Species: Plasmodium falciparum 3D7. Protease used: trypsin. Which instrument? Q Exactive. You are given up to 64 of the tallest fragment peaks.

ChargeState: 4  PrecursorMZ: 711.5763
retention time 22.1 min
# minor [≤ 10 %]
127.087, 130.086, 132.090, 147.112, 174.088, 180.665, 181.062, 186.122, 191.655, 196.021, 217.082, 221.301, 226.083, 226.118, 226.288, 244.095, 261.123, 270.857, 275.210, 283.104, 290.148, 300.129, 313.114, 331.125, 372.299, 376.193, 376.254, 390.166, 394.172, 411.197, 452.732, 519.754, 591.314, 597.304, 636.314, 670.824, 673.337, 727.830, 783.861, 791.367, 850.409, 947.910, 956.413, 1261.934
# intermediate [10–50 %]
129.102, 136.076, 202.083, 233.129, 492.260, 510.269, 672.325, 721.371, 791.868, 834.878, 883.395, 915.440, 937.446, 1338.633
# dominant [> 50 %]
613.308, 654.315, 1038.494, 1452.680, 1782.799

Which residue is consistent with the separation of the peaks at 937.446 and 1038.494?
Spacing 101.048 -> threonine (T), residue mass 101.048.

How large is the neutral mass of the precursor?
A neutral mass of 2842.276 Da follows from (m/z − 1.00728) × 4.

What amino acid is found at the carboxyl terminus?
Lysine, K.

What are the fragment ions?
147.112 y1 | 275.210 y2 | 376.254 y3 | 721.371 y6 | 850.409 y7 | 937.446 y8 | 1038.494 y9 | 519.754 y9^2+ | 1338.633 y12 | 1452.680 y13 | 791.367 y14^2+ | 834.878 y15^2+ | 1782.799 y16 | 956.413 y17^2+ | 672.325 b7 | 129.102 y1-H2O | 130.086 y1-NH3 | 883.395 y16-NH3^2+ | 947.910 y17-NH3^2+ | 283.104 b3-H2O | 411.197 b4-H2O | 510.269 b5-H2O | 597.304 b6-H2O | 654.315 b7-H2O | 376.193 b8-H2O^2+ | 174.088 NS-CO internal | 202.083 NS internal | 217.082 SE internal | 233.129 PY-CO internal | 261.123 PY internal | 313.114 ENS-H2O internal | 331.125 ENS internal | 390.166 PYE internal | 136.076 immonium Y

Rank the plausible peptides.
EGNKVSGPYENSENSNVTSESEETKK
How sure: secure